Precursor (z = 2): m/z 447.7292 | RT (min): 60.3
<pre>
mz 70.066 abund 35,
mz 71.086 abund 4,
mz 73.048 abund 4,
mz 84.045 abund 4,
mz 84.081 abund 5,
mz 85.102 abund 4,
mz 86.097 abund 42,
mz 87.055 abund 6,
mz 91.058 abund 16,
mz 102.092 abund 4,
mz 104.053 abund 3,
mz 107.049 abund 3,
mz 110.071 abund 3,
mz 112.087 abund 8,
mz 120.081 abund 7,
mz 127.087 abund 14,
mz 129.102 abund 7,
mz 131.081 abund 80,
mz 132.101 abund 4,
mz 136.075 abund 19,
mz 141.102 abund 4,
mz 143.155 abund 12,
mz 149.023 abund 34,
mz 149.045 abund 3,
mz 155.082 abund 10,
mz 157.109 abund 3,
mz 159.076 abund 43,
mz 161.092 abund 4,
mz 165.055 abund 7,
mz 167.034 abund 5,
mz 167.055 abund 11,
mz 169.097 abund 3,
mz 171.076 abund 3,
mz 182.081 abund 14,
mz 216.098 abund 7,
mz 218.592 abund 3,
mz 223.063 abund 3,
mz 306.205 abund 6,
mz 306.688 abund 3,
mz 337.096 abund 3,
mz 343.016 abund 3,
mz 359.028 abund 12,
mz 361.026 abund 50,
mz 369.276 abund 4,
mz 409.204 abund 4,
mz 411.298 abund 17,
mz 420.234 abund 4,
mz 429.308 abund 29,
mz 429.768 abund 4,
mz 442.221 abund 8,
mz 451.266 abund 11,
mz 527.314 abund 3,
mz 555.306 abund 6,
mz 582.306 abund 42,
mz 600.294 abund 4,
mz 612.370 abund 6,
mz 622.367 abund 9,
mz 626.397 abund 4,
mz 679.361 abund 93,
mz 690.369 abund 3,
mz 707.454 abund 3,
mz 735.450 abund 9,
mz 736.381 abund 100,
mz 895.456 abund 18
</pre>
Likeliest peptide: SAGPMRLY
P(correct): 0.99
Other possibilities: none
Modifications: none; Matched intensity: 59%; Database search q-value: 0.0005; Neutral mass: 893.444 Da
Assigned peaks: y1 182.081 | y3 451.266 | y4 582.306 | y5 679.361 | y6 736.381 | b2 159.076 | b3 216.098 | b6 600.294 | a2 131.081 | internal-GP-CO 127.087 | internal-GP 155.082 | internal-GPMR 442.221 | imm P 70.066 | imm L/I 86.097 | imm M 104.053 | imm R-NH3 112.087 | imm Y 136.075

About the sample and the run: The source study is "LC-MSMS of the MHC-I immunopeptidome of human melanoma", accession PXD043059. Sample species: Homo sapiens. Sample conditions: extract: MHC class I immunoprecipitated peptides. Measurement was carried out with no protease digestion. Acquired on orbitrap.